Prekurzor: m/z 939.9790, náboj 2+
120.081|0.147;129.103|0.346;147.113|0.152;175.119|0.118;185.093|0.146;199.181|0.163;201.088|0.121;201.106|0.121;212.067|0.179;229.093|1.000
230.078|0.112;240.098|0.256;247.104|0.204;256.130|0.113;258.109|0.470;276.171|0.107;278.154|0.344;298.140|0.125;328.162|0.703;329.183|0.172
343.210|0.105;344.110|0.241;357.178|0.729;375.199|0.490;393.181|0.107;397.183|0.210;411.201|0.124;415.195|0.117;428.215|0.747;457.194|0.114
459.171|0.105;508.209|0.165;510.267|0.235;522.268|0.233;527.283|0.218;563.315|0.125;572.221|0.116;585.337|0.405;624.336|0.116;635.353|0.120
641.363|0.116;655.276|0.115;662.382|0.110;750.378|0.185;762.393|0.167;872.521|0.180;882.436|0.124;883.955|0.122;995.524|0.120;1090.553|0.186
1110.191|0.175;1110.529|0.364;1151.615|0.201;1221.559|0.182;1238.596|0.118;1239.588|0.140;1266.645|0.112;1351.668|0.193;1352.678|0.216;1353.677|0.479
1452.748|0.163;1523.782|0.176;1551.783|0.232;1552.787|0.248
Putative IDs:
#1 NNVSLLQSC(+57.02)IDLFKNN (90%)
Mods: carbamidomethylation on C9
Calculated monoisotopic mass: 1877.9305 Da
Mass error: +6.9 ppm
Residues the ladder does not order: S8-I10
Labelled peaks:
| m/z | ion |
|---|---|
| 120.081 | immonium F |
| 212.067 | b(2)-NH3 |
| 229.093 | b(2) |
| 230.078 | y(2)-NH3 |
| 247.104 | y(2) |
| 328.162 | b(3) |
| 329.183 | int(LQS) |
| 375.199 | y(3) |
| 397.183 | b(4)-H2O |
| 415.195 | b(4) |
| 510.267 | b(5)-H2O |
| 522.268 | y(4) |
| 624.336 | b(6)-NH3 |
| 635.353 | y(5) |
| 641.363 | b(6) |
| 750.378 | y(6) |
| 1110.529 | y(9) |
| 1221.559 | y(10)-NH3 |
| 1238.596 | y(10) |
| 1351.668 | y(11) |
| 1352.678 | y(11) isotope |
| 1551.783 | y(13) |
| 1552.787 | y(13) isotope |

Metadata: The sample comes from Homo sapiens. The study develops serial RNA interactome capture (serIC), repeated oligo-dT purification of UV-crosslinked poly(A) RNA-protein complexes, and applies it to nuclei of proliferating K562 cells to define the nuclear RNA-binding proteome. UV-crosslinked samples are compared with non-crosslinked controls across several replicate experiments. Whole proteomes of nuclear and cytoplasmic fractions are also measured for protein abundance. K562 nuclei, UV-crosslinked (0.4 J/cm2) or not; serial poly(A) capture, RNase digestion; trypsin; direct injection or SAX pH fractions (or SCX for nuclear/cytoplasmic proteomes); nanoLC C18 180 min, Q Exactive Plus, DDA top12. The sample: strain: K562; material: cytoplasmic fraction; extract: total protein; method: nanoLC-MS/MS Q Exactive Plus, data-dependent. Ion dissociation was performed by HCD.